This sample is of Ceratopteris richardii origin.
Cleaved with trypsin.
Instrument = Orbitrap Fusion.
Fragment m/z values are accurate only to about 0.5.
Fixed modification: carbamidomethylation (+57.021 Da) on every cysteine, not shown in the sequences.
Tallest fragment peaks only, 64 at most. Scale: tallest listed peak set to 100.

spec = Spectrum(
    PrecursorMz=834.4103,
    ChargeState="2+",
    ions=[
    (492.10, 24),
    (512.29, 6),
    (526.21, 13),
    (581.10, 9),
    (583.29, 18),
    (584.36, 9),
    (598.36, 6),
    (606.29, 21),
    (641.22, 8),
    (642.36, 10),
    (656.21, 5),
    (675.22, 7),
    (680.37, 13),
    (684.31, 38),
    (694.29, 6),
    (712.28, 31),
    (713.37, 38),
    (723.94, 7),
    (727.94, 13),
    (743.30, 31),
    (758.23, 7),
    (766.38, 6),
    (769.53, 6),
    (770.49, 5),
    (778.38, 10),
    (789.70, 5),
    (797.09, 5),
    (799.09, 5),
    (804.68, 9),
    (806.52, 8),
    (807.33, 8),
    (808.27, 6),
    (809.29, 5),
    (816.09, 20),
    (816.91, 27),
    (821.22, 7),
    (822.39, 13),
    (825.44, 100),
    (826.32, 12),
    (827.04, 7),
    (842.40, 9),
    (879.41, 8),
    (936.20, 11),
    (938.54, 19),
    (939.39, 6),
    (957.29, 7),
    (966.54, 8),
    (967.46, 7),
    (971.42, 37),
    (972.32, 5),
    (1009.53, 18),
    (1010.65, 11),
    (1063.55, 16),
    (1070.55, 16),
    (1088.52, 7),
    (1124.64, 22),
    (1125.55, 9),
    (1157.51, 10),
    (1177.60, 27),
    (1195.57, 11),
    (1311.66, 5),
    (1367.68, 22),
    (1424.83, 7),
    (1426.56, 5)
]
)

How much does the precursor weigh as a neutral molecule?
The m/z less the proton mass (1.00728), all multiplied by 2, is 1666.806 Da.

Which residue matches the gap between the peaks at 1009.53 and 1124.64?
Gap: 115.11 | Match: aspartate (D) | Residue mass: 115.03

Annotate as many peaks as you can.
583.29 y5 | 712.28 y6 | 938.54 y8 | 1009.53 y9 | 1124.64 y10 | 1195.57 y11 | 598.36 y11^2 | 713.37 y13^2 | 694.29 y6-H2O | 1177.60 y11-H2O | 641.22 b6-H2O | 526.21 b5-H2O or y4 | 584.36 y5 13C | 939.39 y8 13C | 1010.65 y9 13C | 1125.55 y10 13C

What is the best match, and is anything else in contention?
#1 EIDDADALIEGIHEK (prob. 0.99)

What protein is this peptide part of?
monodehydroascorbate reductase (NADH) (KP509_33G027500, A0A8T2QPE0), residues 147 to 161.

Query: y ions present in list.
y5, y6, y8, y9, y10, y11 and y13.